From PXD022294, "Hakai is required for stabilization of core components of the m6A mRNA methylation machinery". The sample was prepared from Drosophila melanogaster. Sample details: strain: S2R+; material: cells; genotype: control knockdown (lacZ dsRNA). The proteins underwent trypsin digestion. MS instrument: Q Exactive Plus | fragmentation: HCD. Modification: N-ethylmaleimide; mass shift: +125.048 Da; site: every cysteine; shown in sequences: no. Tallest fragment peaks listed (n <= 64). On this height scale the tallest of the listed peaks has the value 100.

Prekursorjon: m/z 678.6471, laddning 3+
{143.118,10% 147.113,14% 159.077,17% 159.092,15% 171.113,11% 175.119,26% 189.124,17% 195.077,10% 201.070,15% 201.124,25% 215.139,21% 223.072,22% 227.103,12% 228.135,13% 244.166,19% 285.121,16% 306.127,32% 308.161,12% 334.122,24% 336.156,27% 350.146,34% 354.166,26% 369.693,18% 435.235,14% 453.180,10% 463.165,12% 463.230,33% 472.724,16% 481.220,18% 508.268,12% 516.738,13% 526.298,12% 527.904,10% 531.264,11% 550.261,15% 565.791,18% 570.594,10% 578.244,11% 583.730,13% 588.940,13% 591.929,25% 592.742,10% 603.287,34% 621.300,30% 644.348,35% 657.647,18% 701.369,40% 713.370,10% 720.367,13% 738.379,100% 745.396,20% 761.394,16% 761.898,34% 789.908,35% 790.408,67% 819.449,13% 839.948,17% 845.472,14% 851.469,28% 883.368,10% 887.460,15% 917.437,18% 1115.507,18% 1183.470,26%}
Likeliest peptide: M[+15.9949]WEKYENGELPDHISAV (highly likely, 90%)
Formula: C90H132N22O30S; Error: -0.3 ppm; Matched intensity: 34%; Cleavages seen: 7 of 16; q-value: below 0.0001; From protein: UDP-N-acetylglucosamine--peptide N-acetylglucosaminyltransferase 110 kDa subunit (sxc, Q7KJA9); Taxon: Drosophila melanogaster; Neutral mass: 2032.919 Da
Interpreted peaks:
159.09,immonium W
171.11,y2-H2O+
189.12,y2+
306.13,a2+
334.12,b2+
350.15,internal PDH
369.69,y7++
463.17,b3+
463.23,internal LPDH
526.30,y5+
550.26,internal PDHIS
583.73,b9-NH3++
621.30,internal PDHISA
720.37,y7-H2O+
738.38,y7+
851.47,y8+
883.37,b6+
1183.47,b9+